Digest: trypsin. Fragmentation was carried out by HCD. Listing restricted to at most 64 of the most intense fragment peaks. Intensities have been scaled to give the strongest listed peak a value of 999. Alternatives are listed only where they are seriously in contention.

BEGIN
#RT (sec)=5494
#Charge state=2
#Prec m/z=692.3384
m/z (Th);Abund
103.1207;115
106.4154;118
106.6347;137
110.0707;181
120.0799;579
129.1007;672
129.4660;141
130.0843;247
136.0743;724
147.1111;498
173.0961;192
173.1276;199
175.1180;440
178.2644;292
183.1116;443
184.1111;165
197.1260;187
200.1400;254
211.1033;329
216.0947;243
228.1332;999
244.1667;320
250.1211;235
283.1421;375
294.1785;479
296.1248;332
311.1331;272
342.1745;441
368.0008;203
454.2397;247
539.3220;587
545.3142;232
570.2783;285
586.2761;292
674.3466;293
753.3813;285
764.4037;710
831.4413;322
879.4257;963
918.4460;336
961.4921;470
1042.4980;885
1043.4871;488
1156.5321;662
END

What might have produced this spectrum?
  LNNYDYGHLFK	99%

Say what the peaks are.
110.0707 imm(H), 120.0799 imm(F), 129.1007 y1-18, 130.0843 y1-17, 136.0743 imm(Y), 147.1111 y1, 200.1400 a2, 211.1033 b2-17, 228.1332 b2, 294.1785 y2, 342.1745 b3, 764.4037 y6, 879.4257 y7, 1042.4980 y8, 1156.5321 y9

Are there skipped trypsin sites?
None.